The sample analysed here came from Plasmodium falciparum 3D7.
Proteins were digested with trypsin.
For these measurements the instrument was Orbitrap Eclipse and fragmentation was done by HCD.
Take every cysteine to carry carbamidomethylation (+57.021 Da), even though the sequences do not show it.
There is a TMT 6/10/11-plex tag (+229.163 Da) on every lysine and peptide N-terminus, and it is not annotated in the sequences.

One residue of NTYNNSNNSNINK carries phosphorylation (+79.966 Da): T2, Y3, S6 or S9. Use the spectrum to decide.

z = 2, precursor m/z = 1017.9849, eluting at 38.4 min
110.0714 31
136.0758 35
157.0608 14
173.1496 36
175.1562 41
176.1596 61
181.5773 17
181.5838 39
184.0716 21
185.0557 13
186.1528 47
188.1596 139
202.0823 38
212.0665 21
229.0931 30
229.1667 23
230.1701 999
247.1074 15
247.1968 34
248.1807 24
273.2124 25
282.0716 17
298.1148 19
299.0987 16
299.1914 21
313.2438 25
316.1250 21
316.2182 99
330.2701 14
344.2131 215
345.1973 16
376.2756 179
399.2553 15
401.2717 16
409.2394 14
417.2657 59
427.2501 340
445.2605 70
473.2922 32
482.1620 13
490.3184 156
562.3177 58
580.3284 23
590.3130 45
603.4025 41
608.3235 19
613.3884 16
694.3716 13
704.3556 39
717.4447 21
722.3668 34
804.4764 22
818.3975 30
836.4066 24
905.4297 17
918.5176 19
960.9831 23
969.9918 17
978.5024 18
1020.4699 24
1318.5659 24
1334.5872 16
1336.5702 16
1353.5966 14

The modification is assigned to S6: NTYNNS[Phospho]NNSNINK. The ions b4 at 722.3668 and b5 at 836.4066 fit S6 and not Y3. On the basis of y5 at 804.4764 and y6 at 918.5176, the site that fits is S6, not S9. Checked against b2 at 445.2605, b4 at 722.3668 and b5 at 836.4066: S6 fits, no fit for T2.

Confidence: very high
Identified fragments:
mz,ion
136.08,imm Y
184.07,NS-H2O internal
202.08,NS internal
229.09,NN internal
230.17,intact tag
298.11,NNS-H2O internal
316.13,NNS internal
316.22,a1
344.21,b1
376.28,y1
417.27,a2
427.25,b2-H2O
445.26,b2
473.29,y2-NH3
490.32,y2
580.33,a3
590.31,b3-H2O
603.40,y3
608.32,b3
694.37,a4
704.36,b4-H2O
717.44,y4
722.37,b4
804.48,y5
818.40,b5-H2O
836.41,b5
905.43,b6-H3PO4
918.52,y6
1334.59,b10-H3PO4